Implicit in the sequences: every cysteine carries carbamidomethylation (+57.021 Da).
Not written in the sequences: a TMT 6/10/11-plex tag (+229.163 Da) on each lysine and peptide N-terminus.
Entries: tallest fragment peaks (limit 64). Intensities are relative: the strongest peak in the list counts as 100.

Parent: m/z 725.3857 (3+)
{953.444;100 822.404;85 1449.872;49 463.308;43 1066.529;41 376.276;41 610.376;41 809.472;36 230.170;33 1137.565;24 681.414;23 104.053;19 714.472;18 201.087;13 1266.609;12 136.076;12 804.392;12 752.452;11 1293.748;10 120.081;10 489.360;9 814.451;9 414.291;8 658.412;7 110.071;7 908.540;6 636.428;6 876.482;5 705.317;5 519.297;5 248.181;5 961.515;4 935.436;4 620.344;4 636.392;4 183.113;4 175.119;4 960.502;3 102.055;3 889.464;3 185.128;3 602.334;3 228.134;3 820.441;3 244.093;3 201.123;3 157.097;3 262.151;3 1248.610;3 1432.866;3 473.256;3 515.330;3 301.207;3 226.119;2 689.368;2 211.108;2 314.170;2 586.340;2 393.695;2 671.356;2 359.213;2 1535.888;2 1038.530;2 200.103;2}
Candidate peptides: {"STTTSDMIAEVGAAFSK": "99%"}
PTMs: only the fixed ones; Calculated mass: 2173.1342 Da; Mass error: +0.5 ppm; Matched intensity: 73%; Cleavages seen: 13 of 16; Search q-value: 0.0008; Species: Homo sapiens; Neutral mass: 2173.135 Da; Stretches of unproven order: S1-T3, S5-D6
Matched peaks:
immonium E: 102.055
immonium M: 104.053
immonium F: 120.081
internal-VG: 157.097
internal-IA: 185.128
internal-GAA: 200.103
internal-AE: 201.087
internal-VGA: 228.134
cleaved tag: 230.170
internal-IAE: 314.170
y1: 376.276
y2: 463.308
b3: 519.297
b4-H2O: 602.334
y3: 610.376
b4: 620.344
y4: 681.414
b5-H2O: 689.368
y5: 752.452
b6-H2O: 804.392
y6: 809.472
b6: 822.404
y7: 908.540
b7-H2O: 935.436
b7: 953.444
a8: 1038.530
b8: 1066.529
b9: 1137.565
b10: 1266.609

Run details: The origin of the sample is Homo sapiens. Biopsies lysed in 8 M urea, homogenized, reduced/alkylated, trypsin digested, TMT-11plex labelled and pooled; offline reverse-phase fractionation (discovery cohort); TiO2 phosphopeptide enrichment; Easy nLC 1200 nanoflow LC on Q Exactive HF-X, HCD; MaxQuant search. Sample details: material: esophageal biopsy; multiplexed: Barrett's esophagus, paired adjacent normal and non-Barrett's control biopsies. The digest was prepared with trypsin. Analysis was carried out on Q Exactive HF-X. Processing: isotope clusters collapsed and converted to charge 1; other peaks left as measured.